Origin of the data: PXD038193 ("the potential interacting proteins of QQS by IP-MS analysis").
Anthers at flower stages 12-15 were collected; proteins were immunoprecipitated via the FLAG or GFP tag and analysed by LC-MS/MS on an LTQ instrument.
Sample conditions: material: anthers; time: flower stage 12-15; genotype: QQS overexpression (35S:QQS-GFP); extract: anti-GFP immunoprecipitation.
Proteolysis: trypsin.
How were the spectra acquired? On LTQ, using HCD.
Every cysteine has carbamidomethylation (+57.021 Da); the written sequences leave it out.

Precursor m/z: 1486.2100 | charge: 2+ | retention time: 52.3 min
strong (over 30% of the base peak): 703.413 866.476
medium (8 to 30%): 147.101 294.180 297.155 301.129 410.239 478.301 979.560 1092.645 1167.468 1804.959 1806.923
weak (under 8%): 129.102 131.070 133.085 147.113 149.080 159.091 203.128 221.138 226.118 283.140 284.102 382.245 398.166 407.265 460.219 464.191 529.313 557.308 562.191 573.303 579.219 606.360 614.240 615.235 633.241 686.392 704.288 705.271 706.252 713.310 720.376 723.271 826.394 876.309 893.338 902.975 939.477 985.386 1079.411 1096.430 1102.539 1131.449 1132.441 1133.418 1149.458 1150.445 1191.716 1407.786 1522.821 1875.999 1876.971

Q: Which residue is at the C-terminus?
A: Lysine, symbol K.

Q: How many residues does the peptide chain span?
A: Residue count: 27.

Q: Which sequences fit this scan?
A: WNYDGSSTGQAPGQDSEVILYPQAIFK
P(correct): 99%
Not ruled out: -

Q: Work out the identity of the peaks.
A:
703.413: y6
866.476: y7
1804.959: y16
979.560: y8
410.239: int(PQAI)
297.155: int(QAP)
478.301: y4
294.180: y2
1092.645: y9
301.129: b2
1167.468: b11
159.091: immonium W
407.265: y3
226.118: int(PQ)
1150.445: b11-NH3
398.166: int(PGQD)
557.308: int(PQAIF)
1149.458: b11-H2O
284.102: b2-NH3
1096.430: b10
614.240: int(PGQDSE)
1191.716: y10
562.191: b4-NH3
686.392: y6-NH3
579.219: b4
1407.786: y12
147.113: y1
464.191: b3
1522.821: y13
706.252: b6-NH3
606.360: y5
460.219: int(YPQA)
129.102: y1-H2O
893.338: b8-H2O
902.975: y16^2
1079.411: b10-NH3
723.271: b6
283.140: int(PGQ)

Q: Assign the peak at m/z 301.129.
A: At m/z 301.129: b2, corresponding to the first 2 residues (WN), charge 1+.